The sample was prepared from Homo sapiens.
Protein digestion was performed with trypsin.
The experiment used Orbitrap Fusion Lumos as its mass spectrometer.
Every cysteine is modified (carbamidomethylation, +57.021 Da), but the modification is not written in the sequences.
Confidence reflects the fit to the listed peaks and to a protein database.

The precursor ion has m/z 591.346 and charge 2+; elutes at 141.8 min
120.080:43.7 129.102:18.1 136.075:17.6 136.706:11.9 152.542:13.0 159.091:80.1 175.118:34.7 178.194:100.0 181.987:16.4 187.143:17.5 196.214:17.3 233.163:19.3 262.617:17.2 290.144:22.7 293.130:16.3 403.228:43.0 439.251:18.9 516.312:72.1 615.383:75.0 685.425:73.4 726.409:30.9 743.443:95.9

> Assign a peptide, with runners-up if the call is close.
[Gln->pyro-Glu]-QLTIQVLLDR, probability 99%

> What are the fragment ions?
175.118: y1 +R
290.144: y2 +D
403.228: y3 +L
516.312: y4 +L
615.383: y5 +V
743.443: y6 +Q
439.251: b4
726.409: y6-NH3

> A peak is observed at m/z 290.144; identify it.
Identity of m/z 290.144: y2 - the last 2 residues (DR), charge 1+.

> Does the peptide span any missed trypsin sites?
No, none.